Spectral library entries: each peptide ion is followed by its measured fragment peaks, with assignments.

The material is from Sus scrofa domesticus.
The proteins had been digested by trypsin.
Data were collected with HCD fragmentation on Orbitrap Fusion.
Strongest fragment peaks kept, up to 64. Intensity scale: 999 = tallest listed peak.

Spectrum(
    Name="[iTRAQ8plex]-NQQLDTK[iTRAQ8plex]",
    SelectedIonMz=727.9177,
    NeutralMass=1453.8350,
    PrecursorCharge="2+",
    peaks=[(110.071, 168), (139.087, 144), (141.094, 425), (143.102, 354), (145.100, 199), (147.110, 346), (149.116, 142), (157.098, 175), (158.081, 214), (159.104, 265), (161.110, 140), (162.094, 175), (163.111, 127), (164.095, 89), (171.076, 274), (173.467, 349), (175.119, 310), (188.110, 90), (190.153, 85), (201.181, 513), (203.184, 999), (205.190, 469), (219.191, 315), (221.195, 534), (223.201, 210), (268.129, 90), (276.101, 114), (305.209, 273, "intact tag"), (318.124, 155), (323.218, 133), (362.228, 235), (362.271, 109), (419.252, 433, "b1"), (420.241, 112), (436.278, 93), (451.314, 389, "y1"), (461.305, 90), (491.203, 159), (509.372, 156), (519.316, 90, "a2"), (547.311, 275, "b2"), (552.362, 656, "y2"), (665.306, 453), (667.381, 267), (675.368, 507, "b3"), (709.381, 406), (719.412, 184, "p-NH3++"), (788.453, 306, "b4"), (791.419, 113), (886.447, 201, "b5-NH3"), (903.479, 447, "b5"), (995.426, 106), (1004.530, 84, "b6"), (1006.536, 84), (1022.500, 105), (1132.615, 122), (1133.599, 152), (1148.622, 107), (1149.654, 118), (1150.638, 569), (1151.538, 473), (1308.726, 98), (1309.609, 146), (1313.623, 100)]
)
Match confidence: very strong, 99%

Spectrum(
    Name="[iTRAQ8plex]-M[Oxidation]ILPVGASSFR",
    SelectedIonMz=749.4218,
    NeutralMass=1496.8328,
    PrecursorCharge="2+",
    peaks=[(139.087, 113), (141.093, 140), (143.102, 101), (145.100, 63), (147.110, 136), (149.117, 70), (158.093, 96, "y1-NH3"), (159.105, 91), (169.134, 111, "internal PV-CO"), (175.119, 388, "y1"), (197.129, 83, "internal PV"), (201.180, 169), (203.184, 226), (205.190, 132), (219.192, 86), (221.195, 116), (223.201, 64), (254.150, 112, "internal PVG"), (305.162, 125, "y2-NH3"), (305.208, 151), (322.188, 67, "y2"), (325.187, 118, "internal PVGA"), (381.163, 71), (388.244, 547), (392.191, 63, "y3-NH3"), (409.220, 72, "y3"), (412.221, 63, "internal PVGAS"), (418.292, 64), (424.219, 76), (447.320, 107), (451.311, 97), (452.244, 383, "b1"), (473.334, 81), (479.225, 60, "y4-NH3"), (496.252, 62, "y4"), (501.329, 207), (519.304, 78), (537.337, 68, "a2"), (565.329, 137, "b2"), (607.283, 73, "y6-NH3"), (614.413, 172), (624.310, 167, "y6"), (678.412, 138, "b3"), (717.423, 276, "p-CH4SO++"), (723.377, 73, "y7"), (760.400, 70), (802.422, 83, "y8-H2O"), (803.407, 208, "y8-NH3"), (818.418, 61), (820.432, 999, "y8"), (874.436, 228), (916.493, 64, "y9-NH3"), (933.515, 403, "y9"), (943.503, 66), (1046.601, 385, "y10"), (1056.583, 121), (1129.637, 747), (1177.637, 150), (1193.634, 74), (1287.732, 127), (1291.737, 66), (1333.719, 77), (1335.736, 183), (1339.745, 71)]
)
Match confidence: very strong, 99%

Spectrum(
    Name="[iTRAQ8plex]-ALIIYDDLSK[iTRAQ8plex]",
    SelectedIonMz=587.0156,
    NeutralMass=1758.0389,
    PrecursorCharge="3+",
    peaks=[(110.071, 143), (136.076, 605, "imm(Y)"), (139.087, 75), (141.094, 121), (143.101, 131), (145.098, 61), (145.112, 56), (147.110, 134), (149.117, 73), (153.107, 65), (159.092, 50), (159.104, 52), (175.119, 93), (201.124, 70), (201.180, 165), (203.184, 211), (205.190, 115), (219.192, 134), (221.194, 177), (223.201, 77), (233.129, 223), (249.160, 77), (255.146, 45), (261.123, 149), (267.108, 64), (272.172, 192), (277.155, 54), (279.097, 67), (296.150, 54), (305.207, 233), (324.145, 80), (376.245, 541, "b1"), (380.194, 52), (394.125, 143, "internal YDD"), (408.252, 90), (435.248, 54), (436.248, 999), (451.314, 413, "y1"), (453.187, 64), (458.251, 128), (461.335, 109, "a2"), (488.334, 45), (489.329, 920, "b2"), (521.338, 174), (538.346, 506, "y2"), (549.334, 679), (574.418, 122, "a3"), (595.311, 239), (601.417, 49), (602.414, 935, "b3"), (634.431, 48), (640.312, 64), (651.432, 97, "y3"), (662.417, 250), (715.498, 305, "b4"), (724.352, 172), (766.459, 73, "y4"), (826.384, 62), (837.436, 173), (881.483, 80, "y5"), (1000.503, 160), (1097.553, 354), (1108.620, 112, "b7"), (1109.603, 80)]
)
Match confidence: very strong, 99%

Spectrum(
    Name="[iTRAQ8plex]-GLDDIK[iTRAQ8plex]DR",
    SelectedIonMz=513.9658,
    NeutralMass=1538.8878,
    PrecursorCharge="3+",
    peaks=[(110.072, 539), (136.076, 136), (139.087, 253), (141.094, 382), (143.101, 409), (145.100, 151), (145.110, 160), (147.110, 280), (149.117, 185), (153.107, 344), (157.097, 320), (158.081, 206), (158.093, 120, "y1-NH3"), (159.104, 435), (160.088, 162), (161.111, 261), (163.112, 285), (175.119, 999, "y1"), (182.614, 187), (201.181, 673), (203.184, 703), (205.190, 423), (219.193, 415), (221.195, 408), (223.201, 234), (290.149, 96, "y2"), (305.208, 388), (313.205, 144), (323.218, 127), (333.165, 200), (362.229, 364, "b1"), (418.268, 311, "y4++"), (426.769, 120), (434.249, 101), (436.230, 163), (451.315, 562), (455.285, 97), (468.273, 108), (475.314, 133, "b2"), (475.782, 213, "y5++"), (499.290, 144), (508.342, 282), (527.283, 194), (531.327, 108), (567.350, 182), (569.334, 146), (590.339, 291, "b3"), (597.319, 93), (618.347, 334), (621.427, 142), (628.332, 102), (656.326, 215), (673.354, 109), (688.391, 117), (689.403, 112), (690.894, 95), (697.391, 134), (705.367, 523, "b4"), (707.347, 157), (725.380, 158), (756.392, 143), (784.385, 349), (931.483, 109), (1235.685, 158)]
)
Match confidence: very strong, 99%